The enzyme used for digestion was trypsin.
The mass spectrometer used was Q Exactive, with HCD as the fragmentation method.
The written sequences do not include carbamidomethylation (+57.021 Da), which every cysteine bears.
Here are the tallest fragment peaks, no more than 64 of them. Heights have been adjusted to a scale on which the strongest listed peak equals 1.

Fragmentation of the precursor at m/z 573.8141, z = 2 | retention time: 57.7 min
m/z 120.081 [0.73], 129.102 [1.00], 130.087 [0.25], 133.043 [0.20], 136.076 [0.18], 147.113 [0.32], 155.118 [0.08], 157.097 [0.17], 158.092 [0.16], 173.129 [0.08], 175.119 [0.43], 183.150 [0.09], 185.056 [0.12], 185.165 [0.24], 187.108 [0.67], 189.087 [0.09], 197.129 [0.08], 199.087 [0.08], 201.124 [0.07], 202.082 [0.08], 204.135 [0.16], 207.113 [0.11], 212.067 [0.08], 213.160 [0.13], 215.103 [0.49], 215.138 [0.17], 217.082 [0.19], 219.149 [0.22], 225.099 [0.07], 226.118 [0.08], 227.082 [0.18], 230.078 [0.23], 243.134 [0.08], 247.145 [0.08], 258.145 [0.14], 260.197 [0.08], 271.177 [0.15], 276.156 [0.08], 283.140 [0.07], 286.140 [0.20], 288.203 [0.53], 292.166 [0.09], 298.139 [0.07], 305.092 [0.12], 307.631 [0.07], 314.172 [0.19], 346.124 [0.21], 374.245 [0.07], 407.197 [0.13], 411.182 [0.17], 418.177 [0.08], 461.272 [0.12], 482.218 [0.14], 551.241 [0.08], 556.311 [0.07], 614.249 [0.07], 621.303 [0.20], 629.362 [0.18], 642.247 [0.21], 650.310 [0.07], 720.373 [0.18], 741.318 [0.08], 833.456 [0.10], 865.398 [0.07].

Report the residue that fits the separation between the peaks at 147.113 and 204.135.
The step is 57.022; glycine (G) has residue mass 57.021 and matches it.

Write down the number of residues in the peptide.
11 residues long.

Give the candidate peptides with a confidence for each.
DVVLVCSGIGK
Reliability: 99%

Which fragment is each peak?
129.10 y1-18 | 130.09 y1-17 | 133.04 immonium C(cam) | 147.11 y1 | 187.11 a2 | 204.14 y2 | 215.10 b2 | 258.15 internal SGI | 305.09 internal CSG | 314.17 b3 | 418.18 internal CSGI | 461.27 y5 | 621.30 y6 | 720.37 y7 | 833.46 y8

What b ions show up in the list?
b2 and b3.